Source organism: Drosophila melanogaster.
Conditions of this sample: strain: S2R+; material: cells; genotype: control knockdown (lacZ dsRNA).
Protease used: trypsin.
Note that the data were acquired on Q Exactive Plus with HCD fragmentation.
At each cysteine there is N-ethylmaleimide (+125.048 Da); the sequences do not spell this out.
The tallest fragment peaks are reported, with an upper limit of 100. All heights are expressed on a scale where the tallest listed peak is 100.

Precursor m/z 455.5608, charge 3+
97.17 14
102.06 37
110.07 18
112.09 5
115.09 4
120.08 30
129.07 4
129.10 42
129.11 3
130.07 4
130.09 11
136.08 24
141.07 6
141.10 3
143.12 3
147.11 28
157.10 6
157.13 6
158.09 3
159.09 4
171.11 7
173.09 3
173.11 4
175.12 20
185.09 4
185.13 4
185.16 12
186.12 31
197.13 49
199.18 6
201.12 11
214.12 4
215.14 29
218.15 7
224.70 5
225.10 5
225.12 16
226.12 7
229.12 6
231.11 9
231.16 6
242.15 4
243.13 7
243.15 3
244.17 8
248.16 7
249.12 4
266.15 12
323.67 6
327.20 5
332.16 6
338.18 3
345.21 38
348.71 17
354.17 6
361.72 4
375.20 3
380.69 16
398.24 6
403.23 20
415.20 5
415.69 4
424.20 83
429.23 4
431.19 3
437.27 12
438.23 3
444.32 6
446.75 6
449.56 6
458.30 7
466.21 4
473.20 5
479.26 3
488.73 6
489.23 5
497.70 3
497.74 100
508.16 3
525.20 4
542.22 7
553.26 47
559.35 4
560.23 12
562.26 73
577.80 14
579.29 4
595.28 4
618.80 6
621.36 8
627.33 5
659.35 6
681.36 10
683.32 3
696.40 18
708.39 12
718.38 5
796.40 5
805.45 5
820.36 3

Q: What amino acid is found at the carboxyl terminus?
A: Lysine, K.

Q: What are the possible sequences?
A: NKDDSPSYLPTK (very strong)

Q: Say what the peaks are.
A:
m/z 129.10: y1-H2O
m/z 130.09: y1-NH3
m/z 136.08: imm(Y)
m/z 147.11: y1
m/z 173.11: y3++
m/z 226.12: b2-NH3
m/z 243.15: b2
m/z 248.16: y2
m/z 327.20: y3-H2O
m/z 345.21: y3
m/z 403.23: y7++
m/z 449.56: precursor-H2O+++
m/z 458.30: y4
m/z 473.20: b4
m/z 542.22: b5-H2O
m/z 553.26: y10-NH3++
m/z 560.23: b5
m/z 621.36: y5
m/z 708.39: y6
m/z 805.45: y7
Probably mixed in: NVHDLLAK (2+, m/z 455.26): b2 214.12, y2 218.15, y4 444.32, b4 466.21, y5 559.35, b5 579.29, y6 696.40